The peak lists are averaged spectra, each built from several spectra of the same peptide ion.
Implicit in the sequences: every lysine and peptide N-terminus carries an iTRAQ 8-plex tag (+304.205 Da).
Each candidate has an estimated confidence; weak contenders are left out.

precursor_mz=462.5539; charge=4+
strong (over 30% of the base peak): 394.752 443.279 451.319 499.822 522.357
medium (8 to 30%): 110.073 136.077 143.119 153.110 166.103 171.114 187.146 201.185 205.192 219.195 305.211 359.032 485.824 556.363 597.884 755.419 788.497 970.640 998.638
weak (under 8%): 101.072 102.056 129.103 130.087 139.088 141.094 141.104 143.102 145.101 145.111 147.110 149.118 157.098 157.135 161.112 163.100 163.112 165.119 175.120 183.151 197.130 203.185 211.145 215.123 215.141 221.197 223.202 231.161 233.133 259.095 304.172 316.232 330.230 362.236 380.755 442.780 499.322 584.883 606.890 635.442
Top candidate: RVVEPLITLAK [confident, 99%]
Modified residues: only the fixed ones | Formula: C71[13C]14H151N21[15N]2O21 | Organism: Escherichia coli
Assignments: 443.279: b5²⁺ | 499.822: b6²⁺ | 451.319: y1 | 522.357: y2 | 394.752: b4²⁺ | 998.638: b6 | 597.884: b8-H2O²⁺ | 187.146: internal IT-CO | 788.497: b4 | 556.363: b7²⁺ | 970.640: a6 | 305.211: intact tag | 635.442: y3 | 183.151: internal PL-CO | 330.230: b3²⁺ | 197.130: internal IT-H2O | 215.141: internal IT | 211.145: internal PL | 231.161: b1²⁺ | 102.056: Imm-E | 606.890: b8²⁺

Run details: Species of origin: Escherichia coli. Frag. method: HCD.